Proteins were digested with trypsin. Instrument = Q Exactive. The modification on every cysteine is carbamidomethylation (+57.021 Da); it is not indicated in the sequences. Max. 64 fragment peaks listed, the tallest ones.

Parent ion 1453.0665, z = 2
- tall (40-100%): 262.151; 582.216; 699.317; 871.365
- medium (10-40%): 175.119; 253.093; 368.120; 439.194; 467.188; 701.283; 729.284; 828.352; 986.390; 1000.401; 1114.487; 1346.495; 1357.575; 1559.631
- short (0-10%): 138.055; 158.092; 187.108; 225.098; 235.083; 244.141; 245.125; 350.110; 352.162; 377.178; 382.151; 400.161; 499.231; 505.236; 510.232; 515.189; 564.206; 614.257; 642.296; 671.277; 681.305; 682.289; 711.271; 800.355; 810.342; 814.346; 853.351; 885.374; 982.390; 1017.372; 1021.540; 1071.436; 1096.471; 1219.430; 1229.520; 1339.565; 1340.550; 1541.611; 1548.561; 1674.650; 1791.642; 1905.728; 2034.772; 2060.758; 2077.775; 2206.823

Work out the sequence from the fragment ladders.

The 2+ precursor ion, m/z 1453.0665, has neutral mass 2904.118 Da.

y series, C-terminal residue first, counted from water plus a proton (19.018):
y1 175.119: +156.101 = R
y2 262.151: +87.032 = S
y3 377.178: +115.027 = D
y4 505.236: +128.058 = Q
y5 642.296: +137.060 = H
y6 699.317: +57.021 = G
y7 814.346: +115.029 = D
y8 871.365: +57.019 = G
y9 986.390: +115.025 = D
y10 1114.487: +128.097 = K
y11 1229.520: +115.033 = D
y12 1357.575: +128.055 = Q
y14 1559.631: +202.056 = a gap that fits D + S (order open)
y15 1674.650: +115.019 = D
y17 1905.728: +231.078 = a gap that fits A + C(+57.02) (order open)
y19 2077.775: +172.047 = a gap that fits D + G (order open)
MH+ - last y ion: 827.35 = residues left unassigned

Here is the b series, read from the N-terminus and starting from a proton (1.007):
b(n) 467.188: +466.181 = residues left unassigned
b(n) 582.216: +115.028 = D
b(n) 729.284: +147.068 = F
b(n) 828.352: +99.068 = V
b(n) 885.374: +57.022 = G
b(n) 1000.401: +115.027 = D
b(n) 1071.436: +71.035 = A
b(n) 1346.495: +275.059 = a gap that fits C(+57.02) + D (order open)
b(n) 1548.561: +202.066 = a gap that fits A + M, or D + S (order open)
b(n) 1791.642: +243.081 = a gap that fits D + Q, or E + N, or G + W (order open)
b(n) 2034.772: +243.130 = a gap that fits D + K, or R + S (order open)
b(n) 2206.823: +172.051 = a gap that fits D + G (order open)

The complement of y 1674.650 lies 160.05 from b 1071.436: C(+57.02)

Result: (466.181 Da)DFVGDACD(202.066 Da)QDKDGDGHQDSR, incomplete where a mass is shown.

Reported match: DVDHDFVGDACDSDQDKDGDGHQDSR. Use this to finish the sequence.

466.181: DVDH, 466.181 by calculation
202.066: SD, 202.059 by calculation
Calculated mass 2904.112 Da; observed 2904.118 Da.

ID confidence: 0.99
Matched peaks: 699.32 -> y6 | 262.15 -> y2 | 871.37 -> y8 | 582.22 -> b5 | 729.28 -> b6 | 1114.49 -> y10 | 253.09 -> DH internal | 828.35 -> b7 | 1000.40 -> b9 | 467.19 -> b4 | 368.12 -> DHD internal | 1559.63 -> y14 | 439.19 -> a4 | 1357.58 -> y12 | 175.12 -> y1 | 986.39 -> y9 | 1346.50 -> b12 | 1905.73 -> y17 | 1340.55 -> y12-NH3 | 505.24 -> y4 | 377.18 -> y3 | 2077.78 -> y19 | 642.30 -> y5 | 800.36 -> a7 | 1548.56 -> b14 | 225.10 -> DH-CO internal | 885.37 -> b8 | 853.35 -> y8-H2O | 564.21 -> b5-H2O | 1791.64 -> b16 | 515.19 -> DHDF internal | 400.16 -> HDF internal | 1229.52 -> y11 | 1339.57 -> y12-H2O | 2034.77 -> b18 | 711.27 -> b6-H2O | 814.35 -> y7 | 682.29 -> y6-NH3 | 1071.44 -> b10 | 158.09 -> y1-NH3 | 2206.82 -> b20 | 245.13 -> y2-NH3 | 499.23 -> HDFV internal | 1674.65 -> y15 | 187.11 -> a2 | 681.31 -> y6-H2O | 810.34 -> b7-H2O | 1096.47 -> y10-H2O | 244.14 -> y2-H2O | 982.39 -> b9-H2O | 1541.61 -> y14-H2O | 2060.76 -> y19-NH3 | 352.16 -> VDH internal